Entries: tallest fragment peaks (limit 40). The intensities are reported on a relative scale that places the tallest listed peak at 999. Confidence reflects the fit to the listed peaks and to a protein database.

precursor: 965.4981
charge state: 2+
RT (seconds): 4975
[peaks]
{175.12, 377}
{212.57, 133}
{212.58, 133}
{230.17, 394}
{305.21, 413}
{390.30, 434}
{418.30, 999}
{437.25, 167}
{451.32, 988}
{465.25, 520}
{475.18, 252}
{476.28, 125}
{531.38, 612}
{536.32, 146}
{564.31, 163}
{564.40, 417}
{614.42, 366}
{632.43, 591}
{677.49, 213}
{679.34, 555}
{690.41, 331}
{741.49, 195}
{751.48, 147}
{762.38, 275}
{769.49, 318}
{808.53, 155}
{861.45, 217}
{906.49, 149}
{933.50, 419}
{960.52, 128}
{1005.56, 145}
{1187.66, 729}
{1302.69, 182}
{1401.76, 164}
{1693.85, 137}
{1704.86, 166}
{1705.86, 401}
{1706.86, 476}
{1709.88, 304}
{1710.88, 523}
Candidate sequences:
#1 [TMTpro]-C[Carbamidomethyl]VDM[Oxidation]VVSELTSTIR, 0.99
Mods: a TMTpro tag on the N-terminus, carbamidomethylation on C1 and oxidation on M4 | Formula: C74[13C]7H141N19[15N]2O28S2 | Monoisotopic mass: 1928.9872 Da | Error: -2.9 ppm | Share of listed intensity explained: 38% | Backbone bonds with an ion: 8 of 13 | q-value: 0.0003 | Protein: Dynamin-1 (Dnm1, P21575) | Observed mass: 1928.982 Da
Fragment matches: 175.12 (y1); 305.21 (intact tag); 437.25 (a1); 465.25 (b1); 476.28 (y4); 536.32 (a2); 564.31 (b2); 679.34 (b3); 690.41 (y6); 762.38 (b4-CH4SO); 861.45 (b5-CH4SO); 906.49 (y8); 933.50 (precursor-CH4SO²⁺); 960.52 (b6-CH4SO); 1005.56 (y9); 1187.66 (y11-CH4SO); 1302.69 (y12-CH4SO); 1401.76 (y13-CH4SO)

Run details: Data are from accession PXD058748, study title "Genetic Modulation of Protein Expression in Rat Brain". Sample origin: Rattus norvegicus. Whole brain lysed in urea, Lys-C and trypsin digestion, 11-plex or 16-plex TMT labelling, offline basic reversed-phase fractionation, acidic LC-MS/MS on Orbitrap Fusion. Recorded for this sample: material: whole brain. Cleaved with trypsin. Setup: Orbitrap Fusion, HCD.